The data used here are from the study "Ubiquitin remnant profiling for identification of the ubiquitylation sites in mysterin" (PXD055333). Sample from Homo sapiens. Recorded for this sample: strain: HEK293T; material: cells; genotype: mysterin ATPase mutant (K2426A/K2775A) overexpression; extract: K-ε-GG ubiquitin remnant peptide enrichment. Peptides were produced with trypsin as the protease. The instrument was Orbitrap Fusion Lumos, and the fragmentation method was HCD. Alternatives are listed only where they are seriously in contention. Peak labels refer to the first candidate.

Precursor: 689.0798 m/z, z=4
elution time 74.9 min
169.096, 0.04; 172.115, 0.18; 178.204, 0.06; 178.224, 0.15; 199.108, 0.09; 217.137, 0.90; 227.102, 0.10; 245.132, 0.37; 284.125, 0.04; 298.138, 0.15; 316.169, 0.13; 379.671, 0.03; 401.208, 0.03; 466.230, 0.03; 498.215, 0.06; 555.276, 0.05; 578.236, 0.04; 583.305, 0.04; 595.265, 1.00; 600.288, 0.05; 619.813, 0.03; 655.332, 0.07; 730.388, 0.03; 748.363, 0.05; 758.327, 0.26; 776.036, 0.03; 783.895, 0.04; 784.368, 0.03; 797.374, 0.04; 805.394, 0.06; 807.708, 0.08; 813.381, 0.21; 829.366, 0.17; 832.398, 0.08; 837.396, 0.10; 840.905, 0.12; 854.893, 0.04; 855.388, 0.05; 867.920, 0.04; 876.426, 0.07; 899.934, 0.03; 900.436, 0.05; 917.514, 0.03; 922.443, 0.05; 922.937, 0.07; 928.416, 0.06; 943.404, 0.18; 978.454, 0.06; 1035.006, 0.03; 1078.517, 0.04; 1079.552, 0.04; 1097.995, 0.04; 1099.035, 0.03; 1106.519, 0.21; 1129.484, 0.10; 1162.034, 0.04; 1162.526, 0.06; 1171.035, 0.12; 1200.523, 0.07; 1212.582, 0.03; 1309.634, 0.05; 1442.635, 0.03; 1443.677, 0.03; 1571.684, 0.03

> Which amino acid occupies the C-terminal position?
Arginine [R].

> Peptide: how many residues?
The peptide is 22 residues long.

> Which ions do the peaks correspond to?
498.22 → y3
595.27 → y4
298.14 → y4++
758.33 → y5
379.67 → y5++
829.37 → y6
943.40 → y7
1129.48 → y8
1200.52 → y9
1571.68 → y11
854.89 → y12++
928.42 → y13++
1106.52 → y17++
1171.04 → y18++
813.38 → y19+++
245.13 → b2
316.17 → b3
578.24 → y4-NH3
1098.00 → y17-NH3++
1162.03 → y18-H2O++
1162.53 → y18-NH3++
217.14 → a2
169.10 → AP internal
199.11 → PE-CO internal
227.10 → PE internal
284.13 → PEG internal
583.31 → PEGSLV internal
855.39 → y12++ isotope

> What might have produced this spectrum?
1) MIAPEGSLVFHEK[GG]AWNAYPYC[Carbamidomethyl]R - confident, 99%

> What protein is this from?
Phosphatidylinositol transfer protein beta isoform (PITPNB, P48739), residues 74 to 95.

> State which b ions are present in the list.
b2 and b3.

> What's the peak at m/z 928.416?
The peak at m/z 928.416 belongs to y13++, i.e. the last 13 residues (FHEKAWNAYPYCR), charge 2+.

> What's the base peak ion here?
The signal at m/z 595.265 corresponds to y4, namely the last 4 residues (PYCR), charge 1+.